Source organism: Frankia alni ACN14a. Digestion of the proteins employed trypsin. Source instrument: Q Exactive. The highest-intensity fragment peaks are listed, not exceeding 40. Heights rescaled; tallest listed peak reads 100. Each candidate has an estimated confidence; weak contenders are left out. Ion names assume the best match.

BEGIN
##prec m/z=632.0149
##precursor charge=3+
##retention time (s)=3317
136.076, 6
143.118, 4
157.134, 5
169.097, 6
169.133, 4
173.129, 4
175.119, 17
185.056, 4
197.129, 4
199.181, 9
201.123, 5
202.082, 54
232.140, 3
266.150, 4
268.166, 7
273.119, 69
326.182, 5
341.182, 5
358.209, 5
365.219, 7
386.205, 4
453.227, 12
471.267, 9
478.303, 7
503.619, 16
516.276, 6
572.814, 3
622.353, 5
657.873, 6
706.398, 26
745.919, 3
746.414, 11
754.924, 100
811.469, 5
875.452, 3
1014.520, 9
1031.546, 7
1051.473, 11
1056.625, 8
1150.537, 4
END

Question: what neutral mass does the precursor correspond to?
1893.023 Da [(m/z − 1.00728) × 3].

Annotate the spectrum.
m/z 175.119: y1
m/z 453.227: y3
m/z 1031.546: y8
m/z 516.276: y8^2
m/z 572.814: y9^2
m/z 622.353: y10^2
m/z 657.873: y11^2
m/z 706.398: y12^2
m/z 754.924: y13^2
m/z 811.469: y14^2
m/z 202.082: b2
m/z 273.119: b3
m/z 386.205: b4
m/z 1014.520: y8-NH3
m/z 745.919: y13-H2O^2
m/z 746.414: y13-NH3^2
m/z 185.056: b2-NH3
m/z 358.209: a4
m/z 169.097: internal-PA
m/z 266.150: internal-PPA
m/z 268.166: internal-PAV
m/z 365.219: internal-PPAV
m/z 478.303: internal-PPAVL

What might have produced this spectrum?
1. SNAIPPAVLPPLRDFMR | secure, 99%

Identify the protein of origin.
Penicillin-binding protein transpeptidase domain-containing protein (FRAAL5852, Q0RDI5), residues 482 to 498.

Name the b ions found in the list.
b2, b3 and b4.